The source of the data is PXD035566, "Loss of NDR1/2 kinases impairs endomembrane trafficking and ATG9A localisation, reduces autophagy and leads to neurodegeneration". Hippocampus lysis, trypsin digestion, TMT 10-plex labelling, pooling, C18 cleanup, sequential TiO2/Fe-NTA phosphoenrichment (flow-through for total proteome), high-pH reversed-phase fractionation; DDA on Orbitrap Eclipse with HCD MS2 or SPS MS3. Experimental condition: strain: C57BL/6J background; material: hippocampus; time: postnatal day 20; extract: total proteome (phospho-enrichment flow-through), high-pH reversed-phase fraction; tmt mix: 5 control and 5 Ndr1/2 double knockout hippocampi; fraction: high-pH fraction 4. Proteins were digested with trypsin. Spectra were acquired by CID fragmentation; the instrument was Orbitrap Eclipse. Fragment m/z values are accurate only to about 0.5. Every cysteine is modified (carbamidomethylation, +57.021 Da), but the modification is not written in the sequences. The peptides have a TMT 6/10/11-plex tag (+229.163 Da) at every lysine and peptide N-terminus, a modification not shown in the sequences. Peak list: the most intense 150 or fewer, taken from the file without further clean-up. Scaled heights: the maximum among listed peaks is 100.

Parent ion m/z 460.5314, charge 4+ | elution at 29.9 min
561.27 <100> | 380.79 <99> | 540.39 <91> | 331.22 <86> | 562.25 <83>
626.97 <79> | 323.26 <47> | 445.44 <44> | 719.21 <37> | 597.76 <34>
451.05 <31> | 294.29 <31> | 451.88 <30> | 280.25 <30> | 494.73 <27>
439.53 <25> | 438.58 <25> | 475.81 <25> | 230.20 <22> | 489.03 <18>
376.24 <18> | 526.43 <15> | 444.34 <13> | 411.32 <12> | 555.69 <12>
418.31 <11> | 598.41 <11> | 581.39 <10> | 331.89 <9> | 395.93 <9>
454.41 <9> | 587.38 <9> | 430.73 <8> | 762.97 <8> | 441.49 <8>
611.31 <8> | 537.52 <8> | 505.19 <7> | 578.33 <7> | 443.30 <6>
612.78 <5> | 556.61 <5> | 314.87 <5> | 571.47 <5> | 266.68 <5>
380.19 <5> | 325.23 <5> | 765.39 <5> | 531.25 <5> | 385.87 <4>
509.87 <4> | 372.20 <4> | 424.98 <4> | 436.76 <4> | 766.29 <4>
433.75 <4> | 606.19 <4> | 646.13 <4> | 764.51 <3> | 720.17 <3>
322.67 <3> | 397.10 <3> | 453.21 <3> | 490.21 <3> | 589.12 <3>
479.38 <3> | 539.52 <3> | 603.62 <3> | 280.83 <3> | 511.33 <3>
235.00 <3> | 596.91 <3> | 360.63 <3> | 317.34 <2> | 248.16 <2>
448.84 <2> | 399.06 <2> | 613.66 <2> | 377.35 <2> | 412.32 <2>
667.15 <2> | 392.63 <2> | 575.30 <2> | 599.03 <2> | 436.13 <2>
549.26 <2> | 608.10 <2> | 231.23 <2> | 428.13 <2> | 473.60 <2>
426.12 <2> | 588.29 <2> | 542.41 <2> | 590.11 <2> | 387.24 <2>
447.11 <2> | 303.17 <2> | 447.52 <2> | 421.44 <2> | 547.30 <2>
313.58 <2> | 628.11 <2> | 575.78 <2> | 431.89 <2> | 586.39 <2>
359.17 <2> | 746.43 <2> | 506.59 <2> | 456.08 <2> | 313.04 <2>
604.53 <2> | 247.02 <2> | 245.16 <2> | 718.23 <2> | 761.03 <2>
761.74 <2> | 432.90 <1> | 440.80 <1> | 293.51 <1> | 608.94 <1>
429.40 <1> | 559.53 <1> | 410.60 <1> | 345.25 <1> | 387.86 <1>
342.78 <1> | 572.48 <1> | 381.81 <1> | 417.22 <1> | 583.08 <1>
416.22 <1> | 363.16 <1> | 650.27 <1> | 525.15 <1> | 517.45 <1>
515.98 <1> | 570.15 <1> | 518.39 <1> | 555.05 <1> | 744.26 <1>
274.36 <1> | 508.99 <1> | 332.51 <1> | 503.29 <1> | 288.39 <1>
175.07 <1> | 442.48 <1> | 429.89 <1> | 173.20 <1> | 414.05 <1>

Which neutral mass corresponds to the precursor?
Computed: 1838.096 Da. Method: (m/z − 1.00728) × 4.

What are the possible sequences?
KPHEEDRLK (prob. 99%)

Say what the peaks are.
y4^2+ 380.79
b5^2+ 540.39
y8^2+ 626.97
y3^2+ 323.26
y5^2+ 445.44
b6^2+ 597.76
b7^3+ 451.05
b1^2+ 294.29
b4^2+ 475.81
y1 376.24
b3^2+ 411.32
y8^3+ 418.31
b1 587.38
y1 isotope 377.35
b1 isotope 588.29

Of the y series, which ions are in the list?
y1, y3, y4, y5 and y8.

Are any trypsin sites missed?
Missed cleavage count: 1; located after R7.